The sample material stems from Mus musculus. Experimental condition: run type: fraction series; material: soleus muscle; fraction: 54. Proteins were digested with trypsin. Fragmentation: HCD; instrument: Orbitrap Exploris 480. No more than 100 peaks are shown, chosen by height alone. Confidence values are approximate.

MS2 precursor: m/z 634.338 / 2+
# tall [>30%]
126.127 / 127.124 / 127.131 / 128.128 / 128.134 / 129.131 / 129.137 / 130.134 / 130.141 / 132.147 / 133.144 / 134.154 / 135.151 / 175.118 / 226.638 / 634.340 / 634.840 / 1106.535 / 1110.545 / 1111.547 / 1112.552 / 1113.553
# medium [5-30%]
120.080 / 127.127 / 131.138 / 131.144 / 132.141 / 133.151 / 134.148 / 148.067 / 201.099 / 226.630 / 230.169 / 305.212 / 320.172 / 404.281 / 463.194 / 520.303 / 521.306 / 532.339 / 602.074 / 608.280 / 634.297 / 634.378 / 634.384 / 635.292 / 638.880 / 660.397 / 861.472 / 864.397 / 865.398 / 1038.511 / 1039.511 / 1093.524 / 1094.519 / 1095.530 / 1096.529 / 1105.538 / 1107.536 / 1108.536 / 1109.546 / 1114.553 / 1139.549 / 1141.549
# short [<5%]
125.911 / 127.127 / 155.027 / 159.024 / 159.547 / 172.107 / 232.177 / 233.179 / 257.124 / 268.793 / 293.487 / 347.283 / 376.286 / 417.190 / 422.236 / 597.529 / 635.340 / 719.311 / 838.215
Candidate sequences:
#1 [TMTpro]-VQQSNMTR [98%]
Monoisotopic mass: 1266.6675 Da
Backbone bonds with an ion: 5 of 7
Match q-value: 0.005
Order not shown by the fragments: S4-N5, M6-T7
Annotation: y1 = 175.118, y5 = 608.280, y7 = 864.397, b1 = 404.281, b2 = 532.339, b3 = 660.397, b5 = 861.472, y6-17 = 719.311, a1 = 376.286, parent(2+) = 634.340, cleaved tag = 305.212, tag reporter = 126.127, tag reporter = 127.124, tag reporter = 127.127, tag reporter = 127.127, tag reporter = 127.131, tag reporter = 128.128, tag reporter = 128.134, tag reporter = 129.131, tag reporter = 129.137, tag reporter = 130.134, tag reporter = 130.141, tag reporter = 131.138, tag reporter = 131.144, tag reporter = 132.141, tag reporter = 132.147, tag reporter = 133.144, tag reporter = 133.151, tag reporter = 134.148, tag reporter = 134.154, tag reporter = 135.151, parent(2+) 13C = 634.840, parent(2+) 13C2 = 635.340, y7 13C = 865.398